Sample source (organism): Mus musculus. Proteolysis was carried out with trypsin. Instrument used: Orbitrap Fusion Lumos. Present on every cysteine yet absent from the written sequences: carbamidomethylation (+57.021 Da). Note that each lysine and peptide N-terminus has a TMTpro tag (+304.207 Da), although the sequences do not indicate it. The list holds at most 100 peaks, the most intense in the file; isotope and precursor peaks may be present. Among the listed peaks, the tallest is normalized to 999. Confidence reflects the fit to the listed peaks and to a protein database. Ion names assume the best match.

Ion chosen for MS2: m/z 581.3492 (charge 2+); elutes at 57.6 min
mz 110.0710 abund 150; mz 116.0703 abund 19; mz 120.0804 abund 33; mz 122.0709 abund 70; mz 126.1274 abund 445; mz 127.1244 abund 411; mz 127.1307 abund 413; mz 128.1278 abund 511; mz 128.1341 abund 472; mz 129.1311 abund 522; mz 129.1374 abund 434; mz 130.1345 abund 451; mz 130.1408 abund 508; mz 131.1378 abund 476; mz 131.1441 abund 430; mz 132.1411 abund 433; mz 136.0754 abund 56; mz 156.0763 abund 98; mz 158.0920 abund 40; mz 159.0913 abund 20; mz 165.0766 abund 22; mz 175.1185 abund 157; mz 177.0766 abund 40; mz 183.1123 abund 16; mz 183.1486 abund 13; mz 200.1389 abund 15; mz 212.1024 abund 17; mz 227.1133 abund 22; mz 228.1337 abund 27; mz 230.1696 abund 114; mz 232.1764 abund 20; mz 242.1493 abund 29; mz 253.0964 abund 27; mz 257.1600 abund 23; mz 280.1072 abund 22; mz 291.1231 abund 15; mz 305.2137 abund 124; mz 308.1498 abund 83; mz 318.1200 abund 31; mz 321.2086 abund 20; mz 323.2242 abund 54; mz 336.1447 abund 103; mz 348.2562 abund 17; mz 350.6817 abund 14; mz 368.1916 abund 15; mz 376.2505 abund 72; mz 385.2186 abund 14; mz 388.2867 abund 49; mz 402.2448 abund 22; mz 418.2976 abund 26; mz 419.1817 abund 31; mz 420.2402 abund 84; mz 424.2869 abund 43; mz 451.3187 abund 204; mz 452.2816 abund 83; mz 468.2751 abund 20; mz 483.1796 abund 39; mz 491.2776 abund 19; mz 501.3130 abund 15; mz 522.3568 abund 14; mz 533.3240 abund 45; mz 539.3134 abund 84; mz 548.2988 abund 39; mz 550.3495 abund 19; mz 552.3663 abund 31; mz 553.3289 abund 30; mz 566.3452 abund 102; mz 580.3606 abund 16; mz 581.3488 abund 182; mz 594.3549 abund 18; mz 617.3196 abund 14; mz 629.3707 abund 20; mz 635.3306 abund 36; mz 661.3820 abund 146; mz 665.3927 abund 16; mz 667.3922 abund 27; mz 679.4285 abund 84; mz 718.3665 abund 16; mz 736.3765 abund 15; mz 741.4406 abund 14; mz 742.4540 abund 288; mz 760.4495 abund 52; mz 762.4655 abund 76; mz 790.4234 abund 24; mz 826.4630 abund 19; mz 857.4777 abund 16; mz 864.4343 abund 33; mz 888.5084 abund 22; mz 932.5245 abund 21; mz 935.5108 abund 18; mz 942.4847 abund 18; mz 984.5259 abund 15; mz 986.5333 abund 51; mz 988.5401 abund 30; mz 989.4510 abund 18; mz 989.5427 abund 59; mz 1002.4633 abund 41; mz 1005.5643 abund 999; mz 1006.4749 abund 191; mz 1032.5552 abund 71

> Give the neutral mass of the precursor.
1160.684 Da; that is (m/z − 1.00728) times 2.

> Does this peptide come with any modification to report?
None.

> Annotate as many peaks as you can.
{"175.1185": "y_1 +R", "402.2448": "y_3 +QV", "501.3130": "y_4 +V", "629.3707": "y_5 +Q", "742.4540": "y_6 +L", "420.2402": "b_1 +D", "533.3240": "b_2 +L", "661.3820": "b_3 +Q", "760.4495": "b_4 +V", "888.5084": "b_5 +Q", "158.0920": "y_1-NH3", "257.1600": "y_2-NH3", "385.2186": "y_3-NH3", "581.3488": "parent++", "305.2137": "cleaved tag", "126.1274": "tag reporter", "127.1244": "tag reporter", "127.1307": "tag reporter", "128.1278": "tag reporter", "128.1341": "tag reporter", "129.1311": "tag reporter", "129.1374": "tag reporter", "130.1345": "tag reporter", "130.1408": "tag reporter", "131.1378": "tag reporter", "131.1441": "tag reporter", "132.1411": "tag reporter"}

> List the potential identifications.
DLQVQVR
How sure: almost certain

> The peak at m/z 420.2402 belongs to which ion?
The peak at m/z 420.2402 comes from b_1, that is, the first residue (D), charge 1+.

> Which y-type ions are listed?
y1, y3, y4, y5 and y6.